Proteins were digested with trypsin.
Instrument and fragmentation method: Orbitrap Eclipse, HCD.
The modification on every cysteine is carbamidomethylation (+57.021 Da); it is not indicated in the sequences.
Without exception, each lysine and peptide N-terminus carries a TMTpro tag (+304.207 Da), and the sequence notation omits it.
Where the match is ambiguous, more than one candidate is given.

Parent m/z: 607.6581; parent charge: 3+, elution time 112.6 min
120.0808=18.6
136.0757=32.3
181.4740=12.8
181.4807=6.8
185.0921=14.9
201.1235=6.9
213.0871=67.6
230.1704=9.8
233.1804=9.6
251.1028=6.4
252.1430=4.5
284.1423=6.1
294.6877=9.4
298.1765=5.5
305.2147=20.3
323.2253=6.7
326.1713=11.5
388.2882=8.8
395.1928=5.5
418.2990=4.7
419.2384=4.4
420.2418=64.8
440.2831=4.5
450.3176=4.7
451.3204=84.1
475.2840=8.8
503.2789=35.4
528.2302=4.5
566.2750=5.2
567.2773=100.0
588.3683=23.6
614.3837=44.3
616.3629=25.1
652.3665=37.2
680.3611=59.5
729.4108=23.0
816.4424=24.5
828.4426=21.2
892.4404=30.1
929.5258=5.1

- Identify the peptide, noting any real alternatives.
  DM(ox)IPDLSDYK (secure, 99%)

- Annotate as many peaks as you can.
  b2 567.28
y1 451.32
int PD 213.09
b1 420.24
b3 680.36
y2 614.38
a3 652.37
b2-CH4SO 503.28
immonium Y 136.08
b5 892.44
b3-CH4SO 616.36
y4 816.44
y3 729.41
b5-CH4SO 828.44
intact tag 305.21
int PD-CO 185.09
int IPD 326.17
int LS 201.12
y5 929.53
int PDLSD 528.23

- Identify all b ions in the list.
  b1, b2, b3 and b5.

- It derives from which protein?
  Dynamin-like GTPase OPA1, mitochondrial (Opa1, P58281, Mus musculus), residues 124 to 133 (shared; other genes: 1).